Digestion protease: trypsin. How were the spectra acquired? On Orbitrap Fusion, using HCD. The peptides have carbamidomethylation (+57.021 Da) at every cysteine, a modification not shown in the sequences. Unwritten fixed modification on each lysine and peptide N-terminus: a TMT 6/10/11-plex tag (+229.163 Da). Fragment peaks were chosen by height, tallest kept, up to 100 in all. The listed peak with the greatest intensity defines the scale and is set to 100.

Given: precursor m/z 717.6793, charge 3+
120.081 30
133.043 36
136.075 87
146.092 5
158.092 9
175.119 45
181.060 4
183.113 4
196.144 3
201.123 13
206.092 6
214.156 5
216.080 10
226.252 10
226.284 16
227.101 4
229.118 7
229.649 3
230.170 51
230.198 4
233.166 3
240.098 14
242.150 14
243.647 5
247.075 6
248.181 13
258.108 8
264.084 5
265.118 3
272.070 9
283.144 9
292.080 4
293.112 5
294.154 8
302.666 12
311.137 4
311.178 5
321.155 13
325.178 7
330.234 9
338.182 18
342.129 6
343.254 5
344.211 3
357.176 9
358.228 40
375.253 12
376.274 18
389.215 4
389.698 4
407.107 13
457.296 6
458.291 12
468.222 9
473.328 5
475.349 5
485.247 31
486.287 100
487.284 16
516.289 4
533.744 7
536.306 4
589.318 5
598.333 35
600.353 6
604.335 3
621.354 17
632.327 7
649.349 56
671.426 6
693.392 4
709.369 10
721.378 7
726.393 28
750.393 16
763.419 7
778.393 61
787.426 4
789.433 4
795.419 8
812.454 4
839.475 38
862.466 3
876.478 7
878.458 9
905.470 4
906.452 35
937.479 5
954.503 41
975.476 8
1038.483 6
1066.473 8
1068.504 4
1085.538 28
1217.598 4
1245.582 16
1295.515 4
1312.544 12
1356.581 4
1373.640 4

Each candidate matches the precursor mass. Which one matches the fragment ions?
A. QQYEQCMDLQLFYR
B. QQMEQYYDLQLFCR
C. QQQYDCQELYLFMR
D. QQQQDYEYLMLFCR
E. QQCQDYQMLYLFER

The peptide is QQYEQCMDLQLFYR (A). How many b and y ions does each candidate match? 17 for A, 3 for B, 3 for C, 3 for D and 3 for E.

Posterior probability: 99%
Labelled peaks: Imm-F 120.081, Imm-C(cam) 133.043, Imm-Y 136.075, y1-NH3 158.092, y1 175.119, internal DL-CO 201.123, internal LQ-CO 214.156, internal DL 229.118, tag ion 230.170, internal EQ-H2O 240.098, internal LQ 242.150, internal MD 247.075, internal EQ 258.108, internal CM-CO 264.084, internal YE-CO 265.118, internal FY-CO 283.144, internal CM 292.080, internal YE 293.112, internal FY 311.137, y2-NH3 321.155, a1 330.234, y2 338.182, internal DLQ 357.176, b1 358.228, internal QLF 389.215, internal CMD 407.107, a2 458.291, y3-NH3 468.222, y3 485.247, b2 486.287, y4 598.333, a3 621.354, b3-NH3 632.327, b3 649.349, y5-NH3 709.369, y5 726.393, a4 750.393, b4 778.393, y6 839.475, a5 878.458, b5 906.452, y7-NH3 937.479, y7 954.503, a6 1038.483, b6 1066.473, y8 1085.538, y9 1245.582, b8-NH3 1295.515, b8 1312.544, y10 1373.640